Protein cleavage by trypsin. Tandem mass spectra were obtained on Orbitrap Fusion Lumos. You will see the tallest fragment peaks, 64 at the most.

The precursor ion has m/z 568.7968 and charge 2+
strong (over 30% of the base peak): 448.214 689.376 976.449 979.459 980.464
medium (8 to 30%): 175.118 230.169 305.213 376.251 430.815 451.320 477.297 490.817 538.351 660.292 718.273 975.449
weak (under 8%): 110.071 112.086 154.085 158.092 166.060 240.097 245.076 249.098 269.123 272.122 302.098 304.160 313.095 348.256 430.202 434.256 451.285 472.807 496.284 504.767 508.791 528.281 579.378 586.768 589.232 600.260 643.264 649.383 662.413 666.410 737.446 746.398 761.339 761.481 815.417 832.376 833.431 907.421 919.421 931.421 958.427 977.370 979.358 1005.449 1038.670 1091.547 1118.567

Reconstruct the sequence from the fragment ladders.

From precursor m/z 568.7968 and charge 2+, the neutral mass comes to 1135.579 Da.

y-ion ladder, read starting at the C-terminus, from H2O plus a proton (19.018):
y1 175.118: +156.100 = R
y2 304.160: +129.042 = E
y4 448.214: +144.054 = a gap that fits G + S (order open)
y6 660.292: +212.078 = a gap that fits D + P (order open)
y7 761.339: +101.047 = T
Delta mass, final y ion to intact peptide (MH+): 375.25 = A with the terminal +304.21

b-ion ladder, read starting at the N-terminus, from a single proton (1.007):
b1 376.251: +375.244 = A with the terminal +304.21
b2 477.297: +101.046 = T
b4 689.376: +212.079 = a gap that fits D + P (order open)
b5 746.398: +57.022 = G
b6 833.431: +87.033 = S
Step from the last b ion to MH+ less water: 285.14 = a gap that fits E + R, or V + W (order open)

Result: [TMTpro]-AT<gap 212.079>GSER, incomplete where a mass is shown.

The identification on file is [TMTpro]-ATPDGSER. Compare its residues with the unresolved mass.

212.079 Da is PD, whose residues add up to 212.080.
The peptide's calculated mass is 1135.579 Da.

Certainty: 99%
Fragment matches: 175.118 y1+, 304.160 y2+, 448.214 y4+, 660.292 y6+, 761.339 y7+, 376.251 b1+, 477.297 b2+, 689.376 b4+, 746.398 b5+, 833.431 b6+, 158.092 y1-NH3+, 430.202 y4-H2O+, 643.264 y6-NH3+, 815.417 b6-H2O+, 348.256 a1+, 112.086 imm(R-NH3), 305.213 cleaved tag